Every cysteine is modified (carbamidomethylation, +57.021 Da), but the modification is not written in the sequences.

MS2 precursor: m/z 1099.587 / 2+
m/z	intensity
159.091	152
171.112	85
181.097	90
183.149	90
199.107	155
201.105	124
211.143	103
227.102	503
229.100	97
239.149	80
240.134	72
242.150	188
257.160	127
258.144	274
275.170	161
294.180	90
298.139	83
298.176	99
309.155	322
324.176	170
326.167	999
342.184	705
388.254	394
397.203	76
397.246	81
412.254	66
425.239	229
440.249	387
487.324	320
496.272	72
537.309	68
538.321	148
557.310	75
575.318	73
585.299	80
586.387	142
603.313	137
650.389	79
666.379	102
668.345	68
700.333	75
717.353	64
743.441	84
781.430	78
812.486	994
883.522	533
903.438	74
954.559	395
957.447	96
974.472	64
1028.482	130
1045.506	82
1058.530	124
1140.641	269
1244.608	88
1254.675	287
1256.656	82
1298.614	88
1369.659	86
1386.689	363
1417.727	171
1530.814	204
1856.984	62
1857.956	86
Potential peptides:
#1 MPLPTQLYNWAAPEVVLQK: 0.99
PTMs: none; Calculated monoisotopic mass: 2197.1605 Da; Organism: Mus musculus
Fragment matches: y2 275.170 | y3 388.254 | y4 487.324 | y5 586.387 | y7 812.486 | y8 883.522 | y9 954.559 | y10 1140.641 | y11 1254.675 | y12 1417.727 | y13 1530.814 | y16 1856.984 | b2 229.100 | b3 342.184 | b6 668.345 | b7 781.430 | b9 1058.530 | b10 1244.608 | b12 1386.689 | y2-H2O 257.160 | y2-NH3 258.144 | b3-H2O 324.176 | b11-NH3 1298.614 | b12-NH3 1369.659 | a2 201.105 | internal PT-CO 171.112 | internal PT-H2O 181.097 | internal PL-CO 183.149 | internal PT 199.107 | internal PL 211.143 | internal PE 227.102 | internal AAP 240.134 | internal QL 242.150 | internal APE 298.139 | internal PEV 326.167 | internal PEVV 425.239 | internal LPTQ 440.249 | internal PEVVL 538.321 | internal PTQLY 603.313 | internal PLPTQL 650.389 | internal PEVVLQ 666.379 | internal PTQLYN 717.353 | imm. W 159.091

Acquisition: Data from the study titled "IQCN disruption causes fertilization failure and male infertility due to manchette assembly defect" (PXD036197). The specimen is from Mus musculus. Recorded for this sample: strain: C57BL/6J; material: testis; time: 8 weeks of age; extract: calmodulin immunoprecipitation eluate. Protease used: trypsin. Measured on Q Exactive HF. These are deconvoluted peaks, so an ion of higher charge, the precursor included, can appear at its 1+ m/z.